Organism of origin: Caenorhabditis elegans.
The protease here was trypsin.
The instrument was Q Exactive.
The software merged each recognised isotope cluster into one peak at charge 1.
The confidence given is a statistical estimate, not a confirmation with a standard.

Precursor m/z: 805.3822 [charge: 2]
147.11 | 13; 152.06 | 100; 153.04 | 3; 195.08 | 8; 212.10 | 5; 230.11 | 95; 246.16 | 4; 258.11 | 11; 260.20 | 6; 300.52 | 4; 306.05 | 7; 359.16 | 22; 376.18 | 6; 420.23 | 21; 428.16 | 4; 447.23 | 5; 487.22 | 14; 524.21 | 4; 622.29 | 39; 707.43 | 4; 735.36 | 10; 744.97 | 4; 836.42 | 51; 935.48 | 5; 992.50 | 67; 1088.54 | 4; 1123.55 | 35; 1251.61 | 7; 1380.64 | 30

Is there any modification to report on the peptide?
Yes, it bears carbamidomethylation on C12.

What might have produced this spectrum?
1. TQEQMGVTISDC(cam)IK (0.99)

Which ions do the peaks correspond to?
147.11 is y1, 212.10 is b2-H2O, 230.11 is b2, 258.11 is internal QE, 260.20 is y2, 359.16 is b3, 420.23 is y3, 487.22 is b4, 622.29 is y5, 735.36 is y6, 836.42 is y7, 935.48 is y8, 992.50 is y9, 1123.55 is y10, 1251.61 is y11, 1380.64 is y12